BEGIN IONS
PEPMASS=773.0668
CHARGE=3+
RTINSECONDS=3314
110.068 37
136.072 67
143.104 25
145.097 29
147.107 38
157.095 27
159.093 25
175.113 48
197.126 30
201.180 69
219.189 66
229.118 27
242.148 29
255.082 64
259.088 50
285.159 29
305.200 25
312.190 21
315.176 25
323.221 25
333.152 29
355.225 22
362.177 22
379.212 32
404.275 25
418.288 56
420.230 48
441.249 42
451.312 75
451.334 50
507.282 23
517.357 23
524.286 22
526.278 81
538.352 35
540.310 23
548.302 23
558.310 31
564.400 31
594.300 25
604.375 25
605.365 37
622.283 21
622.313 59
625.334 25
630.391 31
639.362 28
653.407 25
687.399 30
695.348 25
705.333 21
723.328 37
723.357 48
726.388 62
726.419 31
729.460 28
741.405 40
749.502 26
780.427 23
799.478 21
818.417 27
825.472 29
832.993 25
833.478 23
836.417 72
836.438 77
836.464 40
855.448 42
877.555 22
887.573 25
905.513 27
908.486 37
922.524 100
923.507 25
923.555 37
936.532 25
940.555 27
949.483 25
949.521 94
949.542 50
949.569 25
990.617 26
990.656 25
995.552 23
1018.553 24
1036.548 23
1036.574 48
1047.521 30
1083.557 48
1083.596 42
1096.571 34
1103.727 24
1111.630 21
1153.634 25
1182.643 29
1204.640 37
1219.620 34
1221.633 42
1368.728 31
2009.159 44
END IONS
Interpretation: [iTRAQ8plex]-DSN[Deamidated]TLLFGQNPVTVFGFR (prob. 0.98)
Mods: an iTRAQ 8-plex tag on the N-terminus and deamidation on N3; Molecular formula: C99[13C]7H161N26[15N]O31; Precursor mass error: -11.7 ppm; Bonds covered: 15 of 17; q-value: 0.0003; Measured neutral mass: 2316.179 Da; Residues the ladder does not order: G16-R18
Peak annotations:
* 379.21 = y3
* 526.28 = y4
* 625.33 = y5
* 726.39 = y6
* 825.47 = y7
* 922.52 = y8
* 1036.55 = y9
* 1221.63 = y11
* 1368.73 = y12
* 741.41 = y13^2
* 949.48 = y17^2
* 507.28 = b2
* 622.31 = b3
* 723.36 = b4
* 836.44 = b5
* 949.52 = b6
* 1096.57 = b7
* 1153.63 = b8
* 362.18 = y3-17
* 1018.55 = y9-18
* 1204.64 = y11-17
* 705.33 = b4-18
* 818.42 = b5-18
* 594.30 = a3

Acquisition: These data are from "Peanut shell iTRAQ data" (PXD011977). Source species: Arachis hypogaea. Sample details: run type: fraction series; material: shell; extract: high-pH reversed-phase peptide fraction; itraq channels: mixed treatment conditions. The peptides result from digestion with trypsin. Spectra were acquired on TripleTOF 5600.